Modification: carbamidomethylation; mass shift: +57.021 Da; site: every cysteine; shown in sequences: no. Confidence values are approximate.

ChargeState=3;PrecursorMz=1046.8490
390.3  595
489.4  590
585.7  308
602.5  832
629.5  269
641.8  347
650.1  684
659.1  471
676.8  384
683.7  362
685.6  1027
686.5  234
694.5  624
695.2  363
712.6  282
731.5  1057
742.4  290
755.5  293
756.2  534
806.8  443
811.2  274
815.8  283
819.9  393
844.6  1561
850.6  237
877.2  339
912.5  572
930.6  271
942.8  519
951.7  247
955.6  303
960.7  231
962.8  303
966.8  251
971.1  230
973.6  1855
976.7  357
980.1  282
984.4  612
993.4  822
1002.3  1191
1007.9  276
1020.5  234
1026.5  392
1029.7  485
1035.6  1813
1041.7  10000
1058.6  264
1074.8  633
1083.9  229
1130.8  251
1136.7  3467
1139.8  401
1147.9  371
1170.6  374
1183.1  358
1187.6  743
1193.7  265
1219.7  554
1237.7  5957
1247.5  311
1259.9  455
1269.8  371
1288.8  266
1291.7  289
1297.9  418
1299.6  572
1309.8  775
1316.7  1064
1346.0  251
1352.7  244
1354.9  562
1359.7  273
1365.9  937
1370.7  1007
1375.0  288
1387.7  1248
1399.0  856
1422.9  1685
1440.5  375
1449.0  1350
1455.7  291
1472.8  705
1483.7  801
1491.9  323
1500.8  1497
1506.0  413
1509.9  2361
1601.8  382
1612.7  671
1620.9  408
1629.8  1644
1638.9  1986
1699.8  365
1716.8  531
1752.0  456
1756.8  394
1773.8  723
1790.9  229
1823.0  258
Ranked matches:
1. QNTSNTQRQEEAIESGKTYELEIVGTGR, probability 99%
Calculated monoisotopic mass: 3137.5225 Da; Precursor mass error: +0.8 ppm; Cleavages seen: 21 of 27; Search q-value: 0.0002; Neutral mass: 3137.525 Da; Residues whose order the peaks leave open: T3-S4, T6-R8, G25-R28
Fragment matches: {"y4": 390.3, "y5": 489.4, "y6": 602.5, "b12-18^2+": 685.6, "y7": 731.5, "y14^2+": 755.5, "y8": 844.6, "b8": 930.6, "b17^2+": 951.7, "y9-18": 955.6, "y9": 973.6, "y18^2+": 976.7, "b18-18^2+ or b18-17^2+": 993.4, "b18^2+": 1002.3, "b9": 1058.6, "y10": 1136.7, "b10-17": 1170.6, "b10": 1187.6, "y11-18": 1219.7, "y11": 1237.7, "y23^2+": 1297.9, "b11": 1316.7, "y24^2+": 1354.9, "a12": 1359.7, "y12": 1365.9, "b12-17": 1370.7, "b12": 1387.7, "y13": 1422.9, "y26^2+": 1449.0, "b13-17": 1483.7, "y14-18": 1491.9, "b13": 1500.8, "y27^2+": 1506.0, "y14": 1509.9, "y15-18": 1620.9, "b14": 1629.8, "y15": 1638.9, "b15": 1716.8, "y16": 1752.0, "b16-17": 1756.8, "b16": 1773.8, "y17": 1823.0}

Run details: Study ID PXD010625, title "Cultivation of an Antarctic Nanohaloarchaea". The sample: run type: fraction series; organism: Candidatus Nanohaloarchaeum antarcticus with Halorubrum lacusprofundi (enrichment co-culture); material: cells (whole cell protein extract); extract: SDS-PAGE gel slice, in-gel trypsin digest; fraction: gel slice below 52 kDa. Digestion was done with trypsin. Acquisition was done on Orbitrap Fusion Lumos. MS2 resolution: low (0.5 m/z tolerance).